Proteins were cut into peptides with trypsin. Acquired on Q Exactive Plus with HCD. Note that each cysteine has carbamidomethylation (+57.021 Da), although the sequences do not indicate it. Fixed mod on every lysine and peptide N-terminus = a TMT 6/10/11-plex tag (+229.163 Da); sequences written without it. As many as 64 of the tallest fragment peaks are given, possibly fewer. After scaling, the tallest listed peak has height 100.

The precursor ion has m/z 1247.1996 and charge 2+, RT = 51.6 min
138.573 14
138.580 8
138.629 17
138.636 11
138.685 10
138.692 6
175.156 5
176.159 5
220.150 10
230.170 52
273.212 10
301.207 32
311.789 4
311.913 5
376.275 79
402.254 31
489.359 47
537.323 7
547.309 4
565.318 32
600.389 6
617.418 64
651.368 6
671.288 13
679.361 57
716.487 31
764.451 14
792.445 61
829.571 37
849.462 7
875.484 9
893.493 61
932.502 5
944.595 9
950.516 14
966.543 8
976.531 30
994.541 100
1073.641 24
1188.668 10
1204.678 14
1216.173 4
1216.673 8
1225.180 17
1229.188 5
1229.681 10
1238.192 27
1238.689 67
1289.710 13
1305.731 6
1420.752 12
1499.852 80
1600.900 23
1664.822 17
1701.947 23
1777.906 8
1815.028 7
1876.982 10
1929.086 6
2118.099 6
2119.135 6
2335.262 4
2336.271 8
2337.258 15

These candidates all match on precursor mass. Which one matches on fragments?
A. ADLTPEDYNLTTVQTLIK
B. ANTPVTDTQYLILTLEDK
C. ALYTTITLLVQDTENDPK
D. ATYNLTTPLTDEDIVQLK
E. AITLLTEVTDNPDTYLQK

D fits best.

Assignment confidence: 0.99
Ions assigned: 230.170 = whole tag, 273.212 = a1, 301.207 = b1, 376.275 = y1, 402.254 = b2, 489.359 = y2, 537.323 = a3, 547.309 = b3-H2O, 565.318 = b3, 600.389 = y3-NH3, 617.418 = y3, 651.368 = a4, 671.288 = internal PLTDED, 679.361 = b4, 716.487 = y4, 764.451 = a5, 792.445 = b5, 829.571 = y5, 875.484 = b6-H2O, 893.493 = b6, 944.595 = y6, 966.543 = a7, 976.531 = b7-H2O, 994.541 = b7, 1073.641 = y7, 1188.668 = y8, 1204.678 = b9, 1238.192 = precursor-H2O++, 1238.689 = precursor-NH3++, 1289.710 = y9, 1305.731 = b10, 1420.752 = b11, 1499.852 = y11, 1600.900 = y12, 1664.822 = b13, 1701.947 = y13, 1777.906 = b14, 1815.028 = y14, 1876.982 = b15, 1929.086 = y15, 2118.099 = b17